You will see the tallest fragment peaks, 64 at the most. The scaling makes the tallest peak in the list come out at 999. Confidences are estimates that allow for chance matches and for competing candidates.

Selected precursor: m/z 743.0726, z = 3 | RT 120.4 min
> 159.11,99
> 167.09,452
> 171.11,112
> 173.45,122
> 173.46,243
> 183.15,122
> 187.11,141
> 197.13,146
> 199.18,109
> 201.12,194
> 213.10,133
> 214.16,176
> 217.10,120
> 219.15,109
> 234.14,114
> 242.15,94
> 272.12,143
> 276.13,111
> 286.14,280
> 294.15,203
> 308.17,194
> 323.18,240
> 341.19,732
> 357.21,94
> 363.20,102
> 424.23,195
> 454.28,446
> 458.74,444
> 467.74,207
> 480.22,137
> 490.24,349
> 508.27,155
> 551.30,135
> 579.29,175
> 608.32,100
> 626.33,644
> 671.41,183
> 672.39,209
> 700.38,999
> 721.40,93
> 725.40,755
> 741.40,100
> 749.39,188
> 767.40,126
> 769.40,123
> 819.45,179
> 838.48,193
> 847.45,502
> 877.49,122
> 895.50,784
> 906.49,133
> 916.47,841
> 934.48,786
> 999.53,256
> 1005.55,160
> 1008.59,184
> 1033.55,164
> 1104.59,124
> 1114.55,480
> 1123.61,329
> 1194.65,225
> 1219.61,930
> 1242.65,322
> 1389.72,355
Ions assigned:
999.53 y8
1114.55 y9 +D
1242.65 y10 +K
242.15 b2 +QL
819.45 y7-NH3
741.40 b7-H2O
214.16 a2
Best hit: QLFVVGDLIKDYNLYLSAR (uncertain, 60%)
Observed mass: 2226.196 Da

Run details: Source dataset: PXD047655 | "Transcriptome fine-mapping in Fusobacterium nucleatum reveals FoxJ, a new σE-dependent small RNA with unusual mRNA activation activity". The sample derives from Fusobacterium nucleatum subsp. nucleatum ATCC 23726. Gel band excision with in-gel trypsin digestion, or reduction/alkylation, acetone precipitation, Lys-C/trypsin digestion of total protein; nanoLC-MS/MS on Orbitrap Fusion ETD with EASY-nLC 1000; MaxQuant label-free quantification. Digest: trypsin. For these measurements the instrument was Orbitrap Fusion and fragmentation was done by HCD.